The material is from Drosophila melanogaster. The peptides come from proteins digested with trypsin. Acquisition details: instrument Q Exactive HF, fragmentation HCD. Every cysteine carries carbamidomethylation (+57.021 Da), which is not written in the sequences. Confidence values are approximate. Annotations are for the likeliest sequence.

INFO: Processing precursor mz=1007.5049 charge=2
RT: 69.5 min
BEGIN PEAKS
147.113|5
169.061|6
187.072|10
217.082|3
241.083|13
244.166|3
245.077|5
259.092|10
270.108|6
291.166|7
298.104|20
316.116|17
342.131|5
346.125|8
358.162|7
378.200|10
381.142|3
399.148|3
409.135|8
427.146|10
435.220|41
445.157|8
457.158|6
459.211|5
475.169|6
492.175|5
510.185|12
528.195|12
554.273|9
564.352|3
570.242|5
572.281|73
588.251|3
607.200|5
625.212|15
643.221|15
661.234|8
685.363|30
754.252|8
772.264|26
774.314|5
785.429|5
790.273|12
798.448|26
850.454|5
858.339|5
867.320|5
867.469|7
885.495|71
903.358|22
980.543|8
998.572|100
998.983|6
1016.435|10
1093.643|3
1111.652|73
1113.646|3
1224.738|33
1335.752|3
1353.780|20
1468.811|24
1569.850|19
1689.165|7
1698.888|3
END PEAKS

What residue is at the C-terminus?
K, lysine.

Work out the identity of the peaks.
147.113	y1
291.166	y3
378.200	y4
435.220	y5
572.281	y6
685.363	y7
798.448	y8
885.495	y9
998.572	y10
1111.652	y11
1224.738	y12
1353.780	y13
1468.811	y14
1569.850	y15
785.429	y15(2+)
1698.888	y16
187.072	b2
316.116	b3
445.157	b4
661.234	b6
790.273	b7
903.358	b8
1016.435	b9
554.273	y6-18
867.469	y9-18
980.543	y10-18
1093.643	y11-18
1335.752	y13-18
169.061	b2-18
298.104	b3-18
427.146	b4-18
528.195	b5-18
643.221	b6-18
772.264	b7-18
998.983	prec-17(2+)
217.082	internal-TD
241.083	internal-EE-18
245.077	internal-DE
259.092	internal-EE
346.125	internal-ETD
358.162	internal-DEL
459.211	internal-TDEL
475.169	internal-EETD

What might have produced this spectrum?
1. EGEETDELILSLIHGSGSK [0.99]

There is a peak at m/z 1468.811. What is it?
m/z 1468.811, ion y14, the last 14 residues (DELILSLIHGSGSK), charge 1+.

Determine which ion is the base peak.
The peak at m/z 998.572 is the ion y10, which here means the last 10 residues (LSLIHGSGSK), charge 1+.